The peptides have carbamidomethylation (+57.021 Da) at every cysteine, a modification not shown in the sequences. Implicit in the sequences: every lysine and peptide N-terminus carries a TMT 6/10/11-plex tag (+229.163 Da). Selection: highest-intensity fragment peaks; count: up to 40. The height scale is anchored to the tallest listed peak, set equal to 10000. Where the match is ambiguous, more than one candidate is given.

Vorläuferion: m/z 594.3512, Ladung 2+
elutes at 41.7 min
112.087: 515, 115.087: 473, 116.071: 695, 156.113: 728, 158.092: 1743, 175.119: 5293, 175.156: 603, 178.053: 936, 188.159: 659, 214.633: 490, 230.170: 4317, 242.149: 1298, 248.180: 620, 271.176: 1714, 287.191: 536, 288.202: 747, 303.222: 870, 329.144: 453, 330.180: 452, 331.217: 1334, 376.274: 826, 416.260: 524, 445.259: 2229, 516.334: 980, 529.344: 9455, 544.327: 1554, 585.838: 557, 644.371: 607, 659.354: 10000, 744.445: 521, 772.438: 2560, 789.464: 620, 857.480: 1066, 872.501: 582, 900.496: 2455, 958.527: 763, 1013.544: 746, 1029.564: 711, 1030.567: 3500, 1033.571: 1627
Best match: TNVDLQIR (near certain)
PTMs: only the fixed ones
Intensity explained: 77%
Order not shown by the fragments: none
Peaks accounted for:
112.087: 515 Imm-R-NH3, 115.087: 473 ?, 116.071: 695 ?, 156.113: 728 ?, 158.092: 1743 y1-NH3, 175.119: 5293 y1, 175.156: 603 ?, 178.053: 936 ?, 188.159: 659 ?, 214.633: 490 ?, 230.170: 4317 cleaved tag, 242.149: 1298 internal LQ, 248.180: 620 ?, 271.176: 1714 y2-NH3, 287.191: 536 ?, 288.202: 747 y2, 303.222: 870 a1, 329.144: 453 internal NVD, 330.180: 452 ?, 331.217: 1334 b1, 376.274: 826 ?, 416.260: 524 y3, 445.259: 2229 b2, 516.334: 980 a3, 529.344: 9455 y4, 544.327: 1554 b3, 585.838: 557 prec-NH3²⁺, 644.371: 607 y5, 659.354: 10000 b4, 744.445: 521 a5, 772.438: 2560 b5, 789.464: 620 ?, 857.480: 1066 y7, 872.501: 582 a6, 900.496: 2455 b6, 958.527: 763 ?, 1013.544: 746 ?, 1029.564: 711 ?, 1030.567: 3500 ?, 1033.571: 1627 ?

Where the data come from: Digestion: trypsin.